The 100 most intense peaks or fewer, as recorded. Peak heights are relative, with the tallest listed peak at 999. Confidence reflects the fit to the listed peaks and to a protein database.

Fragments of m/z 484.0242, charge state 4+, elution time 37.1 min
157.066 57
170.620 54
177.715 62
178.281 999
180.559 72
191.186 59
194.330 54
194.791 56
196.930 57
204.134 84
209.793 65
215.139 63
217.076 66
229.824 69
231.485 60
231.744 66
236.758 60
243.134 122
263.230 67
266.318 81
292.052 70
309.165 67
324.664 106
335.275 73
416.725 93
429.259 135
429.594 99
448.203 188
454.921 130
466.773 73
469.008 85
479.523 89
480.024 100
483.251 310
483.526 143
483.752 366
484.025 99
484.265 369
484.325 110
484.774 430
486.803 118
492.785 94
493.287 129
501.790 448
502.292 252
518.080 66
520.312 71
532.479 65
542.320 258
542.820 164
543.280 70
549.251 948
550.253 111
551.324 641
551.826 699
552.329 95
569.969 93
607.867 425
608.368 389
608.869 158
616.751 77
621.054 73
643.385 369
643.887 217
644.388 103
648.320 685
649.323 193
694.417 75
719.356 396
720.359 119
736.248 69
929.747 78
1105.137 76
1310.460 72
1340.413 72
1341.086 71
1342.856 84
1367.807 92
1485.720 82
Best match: EIVKHPGAVAVLAVTDEGK (confidence 90%)
Error: -0.2 ppm
Bonds covered: 8 of 18
Species: Bacillus subtilis
Order not shown by the fragments: E1-I2, V3-A10, D16-E17, G18-K19
Identified fragments:
y2: 204.134
a2: 215.139
b2: 243.134
y6 2+: 324.664
y8 2+: 416.725
b13 3+: 429.259
b13 3+ isotope: 429.594
y4: 448.203
precursor-H2O 4+: 479.523
precursor 4+: 484.025
b10-H2O 2+: 492.785
b10 2+: 501.790
b10 2+ isotope: 502.292
b11-H2O 2+: 542.320
b11-H2O 2+ isotope: 542.820
y5: 549.251
y5 isotope: 550.253
b11 2+: 551.324
b11 2+ isotope: 551.826
b11 2+ 2nd isotope: 552.329
b12 2+: 607.867
b12 2+ isotope: 608.368
b12 2+ 2nd isotope: 608.869
b13 2+: 643.385
b13 2+ isotope: 643.887
b13 2+ 2nd isotope: 644.388
y6: 648.320
y6 isotope: 649.323
y7: 719.356
y7 isotope: 720.359
b14-NH3: 1367.807

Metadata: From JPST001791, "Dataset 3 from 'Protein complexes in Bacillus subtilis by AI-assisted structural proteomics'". Species sampled: Bacillus subtilis subsp. subtilis str. 168. Sample details: strain: 168; material: cells, soluble proteome; treatment: in-cell crosslinking with DSSO; extract: crosslinked peptides enriched by cation exchange and size exclusion chromatography. For digestion, trypsin was used. The data come from Orbitrap Fusion Lumos.